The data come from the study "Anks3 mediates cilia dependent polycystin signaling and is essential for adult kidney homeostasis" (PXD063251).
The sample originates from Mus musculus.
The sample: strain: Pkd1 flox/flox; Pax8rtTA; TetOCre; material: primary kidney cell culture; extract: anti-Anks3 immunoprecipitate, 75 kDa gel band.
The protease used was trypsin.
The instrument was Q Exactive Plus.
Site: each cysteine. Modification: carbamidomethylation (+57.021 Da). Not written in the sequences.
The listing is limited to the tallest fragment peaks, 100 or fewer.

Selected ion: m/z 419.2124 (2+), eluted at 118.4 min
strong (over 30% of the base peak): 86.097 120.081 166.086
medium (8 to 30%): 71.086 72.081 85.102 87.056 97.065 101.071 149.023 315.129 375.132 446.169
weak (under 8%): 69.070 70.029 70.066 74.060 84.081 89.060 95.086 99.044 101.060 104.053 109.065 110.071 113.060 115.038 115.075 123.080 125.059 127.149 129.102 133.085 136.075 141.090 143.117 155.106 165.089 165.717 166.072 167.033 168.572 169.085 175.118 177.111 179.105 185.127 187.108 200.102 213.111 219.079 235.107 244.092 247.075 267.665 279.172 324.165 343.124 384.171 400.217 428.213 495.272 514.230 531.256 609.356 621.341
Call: MDQAIIF (confidence 85%)
Mods: none
Calculated monoisotopic mass: 836.4102 Da
Explained intensity: 61%
Backbone bonds with an ion: 5 of 6
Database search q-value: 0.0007
Source protein: ATP-dependent RNA helicase DDX1 (Ddx1, Q91VR5)
Protein's organism: Mus musculus
Peptide ends: one end was not made by the enzyme
Order not fixed by the main ion series: M1-D2
Peaks accounted for: imm(L/I) = 86.097; imm(Q) = 101.071; imm(M) = 104.053; imm(F) = 120.081; y(1) = 166.086; internal-AI = 185.127; internal-QA = 200.102; a(2) = 219.079; internal-DQ = 244.092; b(2) = 247.075; y(2) = 279.172; internal-DQA = 315.129; b(3) = 375.132; internal-DQAI = 428.213; b(4) = 446.169